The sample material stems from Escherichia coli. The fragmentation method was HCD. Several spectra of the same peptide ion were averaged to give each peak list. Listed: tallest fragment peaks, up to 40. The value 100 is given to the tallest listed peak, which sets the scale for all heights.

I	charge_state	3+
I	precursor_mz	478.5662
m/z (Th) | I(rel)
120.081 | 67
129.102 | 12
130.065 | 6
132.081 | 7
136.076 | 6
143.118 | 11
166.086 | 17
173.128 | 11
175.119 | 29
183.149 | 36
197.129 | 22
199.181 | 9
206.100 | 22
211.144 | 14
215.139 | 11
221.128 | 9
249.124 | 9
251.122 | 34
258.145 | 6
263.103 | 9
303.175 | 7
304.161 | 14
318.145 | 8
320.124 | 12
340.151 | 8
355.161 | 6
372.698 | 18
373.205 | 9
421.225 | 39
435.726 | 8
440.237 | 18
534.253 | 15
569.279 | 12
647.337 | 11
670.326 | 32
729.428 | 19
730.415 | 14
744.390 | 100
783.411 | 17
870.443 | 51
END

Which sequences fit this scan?
MFDGISLTEHQR [very strong]

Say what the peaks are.
F immonium = 120.081 | y7 = 870.443 | a2 = 251.122 | y5 = 670.326 | y1 = 175.119 | y3 = 440.237 | y6 = 783.411 | FDG internal = 320.124 | y4 = 569.279 | y7++ = 435.726 | y2 = 303.175 | GIS internal = 258.145

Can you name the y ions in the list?
y1, y2, y3, y4, y5, y6 and y7.